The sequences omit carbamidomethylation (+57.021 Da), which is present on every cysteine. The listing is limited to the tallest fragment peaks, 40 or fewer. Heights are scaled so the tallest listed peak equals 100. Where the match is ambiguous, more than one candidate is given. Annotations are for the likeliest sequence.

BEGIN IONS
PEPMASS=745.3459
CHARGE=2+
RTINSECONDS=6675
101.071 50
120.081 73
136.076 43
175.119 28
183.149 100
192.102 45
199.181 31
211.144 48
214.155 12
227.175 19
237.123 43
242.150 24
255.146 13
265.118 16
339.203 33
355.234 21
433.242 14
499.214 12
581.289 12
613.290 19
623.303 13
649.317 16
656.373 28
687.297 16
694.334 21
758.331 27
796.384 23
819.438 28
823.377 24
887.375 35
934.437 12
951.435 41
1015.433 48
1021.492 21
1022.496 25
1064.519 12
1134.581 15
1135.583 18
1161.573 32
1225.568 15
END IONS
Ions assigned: 101.07 -> immonium Q | 136.08 -> immonium Y | 175.12 -> y_1 | 237.12 -> a_2 | 265.12 -> b_2 | 339.20 -> internal-PLQ | 499.21 -> y_8-H2O++ | 581.29 -> y_10-CH4SO++ | 613.29 -> y_10++ | 687.30 -> y_5 | 694.33 -> y_6-CH4SO | 758.33 -> y_6 | 823.38 -> y_7-CH4SO | 887.38 -> y_7 | 934.44 -> b_8 | 951.44 -> y_8-CH4SO | 1015.43 -> y_8 | 1064.52 -> y_9-CH4SO | 1161.57 -> y_10-CH4SO | 1225.57 -> y_10
Sequences that fit:
1. YTPLQEAMM[Oxidation]YAR	60%
2. YTPLQEAM[Oxidation]MYAR	40%
The doubt is over which residue is modified.

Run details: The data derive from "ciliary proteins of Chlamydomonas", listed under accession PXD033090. Origin (species): Chlamydomonas reinhardtii. Cleavage enzyme: trypsin. The fragmentation method was HCD, and the measurements were made on Q Exactive HF.